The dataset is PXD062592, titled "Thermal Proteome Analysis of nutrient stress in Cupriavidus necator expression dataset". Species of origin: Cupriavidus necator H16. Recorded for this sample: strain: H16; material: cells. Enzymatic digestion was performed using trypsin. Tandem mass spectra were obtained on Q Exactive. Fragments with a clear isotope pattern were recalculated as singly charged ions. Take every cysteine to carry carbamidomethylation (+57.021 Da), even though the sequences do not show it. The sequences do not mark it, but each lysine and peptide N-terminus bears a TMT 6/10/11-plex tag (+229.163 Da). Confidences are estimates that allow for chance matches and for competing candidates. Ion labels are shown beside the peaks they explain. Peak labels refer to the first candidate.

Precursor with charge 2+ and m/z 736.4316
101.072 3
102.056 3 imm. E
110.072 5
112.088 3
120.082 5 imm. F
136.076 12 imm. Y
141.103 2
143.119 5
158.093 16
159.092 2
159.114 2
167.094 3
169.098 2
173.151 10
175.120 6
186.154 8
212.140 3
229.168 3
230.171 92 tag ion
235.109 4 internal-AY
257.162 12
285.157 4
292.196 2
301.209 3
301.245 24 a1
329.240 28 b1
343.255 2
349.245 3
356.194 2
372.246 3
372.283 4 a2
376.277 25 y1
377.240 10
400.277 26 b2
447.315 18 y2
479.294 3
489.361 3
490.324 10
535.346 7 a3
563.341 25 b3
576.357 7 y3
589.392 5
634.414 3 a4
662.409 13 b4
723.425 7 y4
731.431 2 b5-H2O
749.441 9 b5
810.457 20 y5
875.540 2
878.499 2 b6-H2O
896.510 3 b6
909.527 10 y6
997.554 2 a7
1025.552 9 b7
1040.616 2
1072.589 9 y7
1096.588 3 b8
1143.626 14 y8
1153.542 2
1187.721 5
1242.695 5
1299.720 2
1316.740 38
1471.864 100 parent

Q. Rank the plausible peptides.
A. VAYVSFEAK (99%)